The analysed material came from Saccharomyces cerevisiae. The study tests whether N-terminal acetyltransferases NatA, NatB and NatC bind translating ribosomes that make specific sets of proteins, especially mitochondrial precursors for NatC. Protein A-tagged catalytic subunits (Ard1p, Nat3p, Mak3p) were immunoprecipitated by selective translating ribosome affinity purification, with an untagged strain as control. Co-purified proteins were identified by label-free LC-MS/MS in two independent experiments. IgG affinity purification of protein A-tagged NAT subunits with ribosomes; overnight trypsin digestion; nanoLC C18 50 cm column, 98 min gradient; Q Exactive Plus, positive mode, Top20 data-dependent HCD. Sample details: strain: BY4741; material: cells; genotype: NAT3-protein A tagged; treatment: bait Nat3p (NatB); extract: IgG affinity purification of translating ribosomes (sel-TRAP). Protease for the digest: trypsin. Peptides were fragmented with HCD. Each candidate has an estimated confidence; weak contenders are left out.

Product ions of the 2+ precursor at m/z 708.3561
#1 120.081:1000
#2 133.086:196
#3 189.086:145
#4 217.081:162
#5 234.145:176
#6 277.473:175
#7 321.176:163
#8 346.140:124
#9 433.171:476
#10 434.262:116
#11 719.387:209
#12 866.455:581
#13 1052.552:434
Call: DTFSVFGDILSSK
Confidence in the match: very strong, 99%
Next best: n/a
Modifications: none; Chemical formula: C64H98N14O22; Mass error: -0.3 ppm; Cleavages seen: 7 of 12; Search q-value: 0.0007; Protein: Polyadenylate-binding protein, cytoplasmic and nuclear (PAB1, P04147); Protein positions: 144-156; Neutral mass: 1414.698 Da; Cleavage: one end was not made by the enzyme
Assignments:
ion	m/z
imm. F	120.081
y8	866.455
b4-H2O	433.171
y10	1052.552
y7	719.387
y2	234.145
y3	321.176
b2	217.081
a2	189.086
b3-H2O	346.140
y4	434.262